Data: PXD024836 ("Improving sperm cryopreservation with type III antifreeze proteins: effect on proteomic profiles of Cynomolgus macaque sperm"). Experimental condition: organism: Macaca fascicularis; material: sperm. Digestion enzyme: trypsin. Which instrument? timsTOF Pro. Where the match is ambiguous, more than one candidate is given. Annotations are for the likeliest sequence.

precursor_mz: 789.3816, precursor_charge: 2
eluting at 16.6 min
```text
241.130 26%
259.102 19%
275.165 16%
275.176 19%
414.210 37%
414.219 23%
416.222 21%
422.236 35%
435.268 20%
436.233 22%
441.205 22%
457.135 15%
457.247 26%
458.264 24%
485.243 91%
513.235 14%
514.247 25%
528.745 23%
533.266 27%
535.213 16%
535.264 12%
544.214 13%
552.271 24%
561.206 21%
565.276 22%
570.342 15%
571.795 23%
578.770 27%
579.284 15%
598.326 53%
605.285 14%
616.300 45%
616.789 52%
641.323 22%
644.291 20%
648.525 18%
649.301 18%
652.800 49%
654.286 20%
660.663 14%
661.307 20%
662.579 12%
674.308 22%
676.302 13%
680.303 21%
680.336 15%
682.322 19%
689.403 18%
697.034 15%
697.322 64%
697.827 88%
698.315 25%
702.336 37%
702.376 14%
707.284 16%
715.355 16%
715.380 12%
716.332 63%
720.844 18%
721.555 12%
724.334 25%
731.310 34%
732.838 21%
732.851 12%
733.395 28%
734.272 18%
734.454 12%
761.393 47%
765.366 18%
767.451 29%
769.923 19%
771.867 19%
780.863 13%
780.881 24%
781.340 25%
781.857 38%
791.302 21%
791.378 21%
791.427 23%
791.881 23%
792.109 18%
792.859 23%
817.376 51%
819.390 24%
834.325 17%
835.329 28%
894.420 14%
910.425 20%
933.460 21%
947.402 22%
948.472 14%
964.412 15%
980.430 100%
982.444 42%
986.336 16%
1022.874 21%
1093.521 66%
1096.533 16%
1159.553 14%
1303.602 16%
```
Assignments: y7 = 980.430, b4 = 485.243, y10(2+)+i = 697.827, y8 = 1093.521, y10(2+) = 697.322, b11(2+) = 716.332, b5 = 598.326, y6 = 817.376, b6 = 761.393, internal-YHI = 414.210, y3 = 422.236, a6 = 733.395, b9(2+) = 578.770, y4-H2O = 533.266, y11-NH3(2+) = 724.334, b8(2+) = 514.247, p-NH3(2+) = 780.881, y2 = 275.165, b10 = 1303.602, y11(2+) = 732.851
Putative peptide: LAYHIYHEEFQK (confident, 99%)
Formula: C75H104N18O20
Mass error: -11.9 ppm
Matched intensity: 35%
Cleavages seen: 9 of 11
Order not shown by the fragments: Y3-H4, H7-E8